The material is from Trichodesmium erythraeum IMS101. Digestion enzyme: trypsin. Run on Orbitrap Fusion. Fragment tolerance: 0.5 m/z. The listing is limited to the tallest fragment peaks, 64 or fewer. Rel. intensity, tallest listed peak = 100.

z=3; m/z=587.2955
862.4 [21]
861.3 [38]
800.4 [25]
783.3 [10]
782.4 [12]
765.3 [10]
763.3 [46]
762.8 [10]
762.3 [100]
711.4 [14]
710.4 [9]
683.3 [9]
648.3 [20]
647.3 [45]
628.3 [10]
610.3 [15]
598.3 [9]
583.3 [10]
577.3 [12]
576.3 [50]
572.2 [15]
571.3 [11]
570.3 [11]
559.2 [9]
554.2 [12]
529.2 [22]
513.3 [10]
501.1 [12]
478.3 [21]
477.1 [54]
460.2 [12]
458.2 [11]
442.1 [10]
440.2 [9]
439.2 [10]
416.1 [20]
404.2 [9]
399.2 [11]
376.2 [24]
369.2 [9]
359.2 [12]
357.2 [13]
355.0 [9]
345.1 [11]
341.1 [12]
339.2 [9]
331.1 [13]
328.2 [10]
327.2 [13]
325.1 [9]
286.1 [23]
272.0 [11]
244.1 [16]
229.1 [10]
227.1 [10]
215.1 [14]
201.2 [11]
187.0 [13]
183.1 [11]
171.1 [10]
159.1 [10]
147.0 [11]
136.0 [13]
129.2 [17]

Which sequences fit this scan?
ATQDLVDGVVDAVTNDK
Estimated confidence: 99%

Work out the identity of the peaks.
147.0,y1
244.1,y2-H2O
359.2,y3-NH3
376.2,y3
416.1,b4
460.2,y4-NH3
477.1,y4
478.3,y4 iso1
529.2,b5
559.2,y5-NH3
576.3,y5
577.3,y5 iso1
610.3,b6-H2O
628.3,b6
647.3,y6
648.3,y6 iso1
762.3,y7
782.4,b8-H2O
800.4,b8
861.3,y8
862.4,y8 iso1

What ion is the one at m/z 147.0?
That peak, m/z 147.0, is y1: the last residue (K), charge 1+.